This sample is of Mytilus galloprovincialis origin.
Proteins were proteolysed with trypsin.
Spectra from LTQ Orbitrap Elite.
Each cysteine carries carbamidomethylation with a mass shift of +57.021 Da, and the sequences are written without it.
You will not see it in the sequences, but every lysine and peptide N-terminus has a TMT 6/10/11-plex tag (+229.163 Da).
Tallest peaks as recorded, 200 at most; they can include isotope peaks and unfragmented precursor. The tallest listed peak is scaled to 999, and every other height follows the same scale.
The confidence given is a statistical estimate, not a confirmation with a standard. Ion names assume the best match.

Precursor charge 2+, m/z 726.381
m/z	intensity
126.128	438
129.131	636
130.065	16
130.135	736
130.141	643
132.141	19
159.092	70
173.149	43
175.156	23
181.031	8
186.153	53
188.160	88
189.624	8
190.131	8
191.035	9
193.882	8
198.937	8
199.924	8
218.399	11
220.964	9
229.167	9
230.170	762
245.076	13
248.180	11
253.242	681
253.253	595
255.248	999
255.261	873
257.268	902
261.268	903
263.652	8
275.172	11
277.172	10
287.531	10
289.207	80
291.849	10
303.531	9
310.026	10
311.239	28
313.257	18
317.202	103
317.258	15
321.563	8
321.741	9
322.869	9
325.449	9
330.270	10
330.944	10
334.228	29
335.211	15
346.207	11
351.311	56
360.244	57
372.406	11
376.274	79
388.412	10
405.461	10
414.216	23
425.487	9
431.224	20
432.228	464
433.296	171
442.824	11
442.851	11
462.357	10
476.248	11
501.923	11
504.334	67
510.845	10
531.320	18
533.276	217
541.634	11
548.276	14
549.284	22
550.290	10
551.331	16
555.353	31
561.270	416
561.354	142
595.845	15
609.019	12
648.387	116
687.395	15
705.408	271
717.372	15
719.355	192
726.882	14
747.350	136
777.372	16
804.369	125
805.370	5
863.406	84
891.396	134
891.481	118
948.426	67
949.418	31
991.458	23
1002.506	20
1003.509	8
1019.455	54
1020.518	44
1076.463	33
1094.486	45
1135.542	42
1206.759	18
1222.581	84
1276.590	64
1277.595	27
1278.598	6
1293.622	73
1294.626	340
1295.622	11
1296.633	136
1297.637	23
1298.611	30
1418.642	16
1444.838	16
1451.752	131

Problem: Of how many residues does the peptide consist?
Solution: The peptide has 10 residues.

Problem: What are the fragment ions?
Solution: 126.128 is tag reporter; 129.131 is tag reporter; 130.135 is tag reporter; 130.141 is tag reporter; 159.092 is W immonium; 230.170 is whole tag; 289.207 is a1; 317.202 is b1; 376.274 is y1; 414.216 is b2-18; 432.228 is b2; 433.296 is y2; 504.334 is y3; 533.276 is a3; 561.270 is b3; 561.354 is y4; 648.387 is y5; 687.395 is y6-18; 705.408 is y6; 717.372 is parent-18^2+; 719.355 is a4; 747.350 is b4; 804.369 is b5; 805.370 is b5 isotope; 863.406 is a6; 891.396 is b6; 891.481 is y7; 948.426 is b7; 1002.506 is y8-18; 1003.509 is y8-18 isotope; 1019.455 is b8; 1020.518 is y8; 1135.542 is y9; 1451.752 is parent

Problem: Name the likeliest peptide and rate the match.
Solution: SDEWGSGAGK
Match confidence: almost certain

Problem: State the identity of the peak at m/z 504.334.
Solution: That peak, m/z 504.334, is y3: the last 3 residues (AGK), charge 1+.

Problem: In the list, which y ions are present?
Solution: y1, y2, y3, y4, y5, y6, y7, y8 and y9.

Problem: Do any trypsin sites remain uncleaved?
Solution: None were missed.

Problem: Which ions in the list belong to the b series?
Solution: b1, b2, b3, b4, b5, b6, b7 and b8.